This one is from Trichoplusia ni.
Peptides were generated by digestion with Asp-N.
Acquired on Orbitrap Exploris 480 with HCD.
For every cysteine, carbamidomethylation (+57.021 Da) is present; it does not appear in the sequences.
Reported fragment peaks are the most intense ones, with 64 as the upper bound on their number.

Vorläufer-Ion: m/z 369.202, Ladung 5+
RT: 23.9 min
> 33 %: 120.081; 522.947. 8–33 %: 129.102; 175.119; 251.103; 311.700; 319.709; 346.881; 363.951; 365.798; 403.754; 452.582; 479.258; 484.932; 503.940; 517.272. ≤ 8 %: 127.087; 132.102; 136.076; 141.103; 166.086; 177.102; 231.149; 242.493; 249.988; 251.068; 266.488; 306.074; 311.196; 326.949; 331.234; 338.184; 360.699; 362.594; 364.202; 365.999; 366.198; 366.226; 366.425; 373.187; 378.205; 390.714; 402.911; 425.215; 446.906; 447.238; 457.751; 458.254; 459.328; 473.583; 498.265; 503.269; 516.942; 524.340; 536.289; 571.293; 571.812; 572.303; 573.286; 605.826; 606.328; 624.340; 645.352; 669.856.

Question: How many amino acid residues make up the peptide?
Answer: A total of 16 residues.

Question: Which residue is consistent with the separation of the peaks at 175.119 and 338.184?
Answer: Taking the difference yields 163.065, in agreement with tyrosine (Y), residue mass 163.063.

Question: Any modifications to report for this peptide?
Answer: Nope.

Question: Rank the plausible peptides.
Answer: KFGGPGARARYQKSYR (very high, 99%)

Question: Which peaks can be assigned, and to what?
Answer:
175.119: y1
338.184: y2
425.215: y3
536.289: y8^2
452.582: y11^3
484.932: y12^3
503.940: y13^3
522.947: y14^3
645.352: b12^2
605.826: y9-NH3^2
669.856: y11-NH3^2
373.187: b4-NH3
365.798: precursor-NH3^5
251.103: int(SY)
120.081: imm. F
136.076: imm. Y
365.999: precursor-NH3^5 isotope
366.198: precursor-NH3^5 2nd isotope